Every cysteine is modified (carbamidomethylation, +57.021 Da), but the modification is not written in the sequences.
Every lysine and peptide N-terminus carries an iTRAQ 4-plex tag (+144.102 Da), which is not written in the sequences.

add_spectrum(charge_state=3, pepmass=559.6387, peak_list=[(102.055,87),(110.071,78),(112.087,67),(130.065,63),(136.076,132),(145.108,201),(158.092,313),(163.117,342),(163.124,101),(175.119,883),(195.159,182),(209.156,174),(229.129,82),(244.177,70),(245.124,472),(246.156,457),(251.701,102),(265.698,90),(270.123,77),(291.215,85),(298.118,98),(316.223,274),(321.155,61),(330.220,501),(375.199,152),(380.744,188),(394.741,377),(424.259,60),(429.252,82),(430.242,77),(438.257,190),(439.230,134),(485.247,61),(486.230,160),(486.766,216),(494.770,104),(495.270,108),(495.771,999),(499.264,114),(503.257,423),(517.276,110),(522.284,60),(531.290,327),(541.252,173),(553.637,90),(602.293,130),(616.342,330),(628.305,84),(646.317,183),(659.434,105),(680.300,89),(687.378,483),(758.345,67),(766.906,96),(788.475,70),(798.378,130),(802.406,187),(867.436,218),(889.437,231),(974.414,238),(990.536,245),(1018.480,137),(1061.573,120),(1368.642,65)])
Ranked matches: {"KLEESDALQEAR": "99%"}
Formula: C65[13C]6H121N19[15N]2O25
Calculated mass: 1675.8984 Da
Precursor mass error: -2.5 ppm
Intensity explained: 64%
Backbone bonds with an ion: 11 of 11
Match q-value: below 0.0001
Taxon: Mus musculus
Peak assignments: 102.055 [E immonium]; 112.087 [R-NH3 immonium]; 145.108 [whole tag]; 158.092 [y(1)-NH3]; 175.119 [y(1)]; 209.156 [b(1)²⁺]; 229.129 [y(2)-NH3]; 246.156 [y(2)]; 265.698 [b(2)²⁺]; 330.220 [b(3)²⁺]; 375.199 [y(3)]; 394.741 [b(4)²⁺]; 429.252 [b(5)-H2O²⁺]; 438.257 [b(5)²⁺]; 485.247 [y(4)-H2O]; 486.230 [y(4)-NH3]; 486.766 [b(6)-H2O²⁺]; 495.771 [b(6)²⁺]; 503.257 [y(4)]; 522.284 [b(7)-H2O²⁺]; 531.290 [b(7)²⁺]; 553.637 [parent-H2O³⁺]; 616.342 [y(5)]; 659.434 [b(3)]; 687.378 [y(6)]; 788.475 [b(4)]; 802.406 [y(7)]; 889.437 [y(8)]; 990.536 [b(6)]; 1018.480 [y(9)]; 1061.573 [b(7)]

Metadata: Sample organism: Mus musculus. The sample: material: sperm; itraq mix: Cmtm4 knockout and wild type. Digestion of the proteins employed trypsin. Spectrometer: Q Exactive.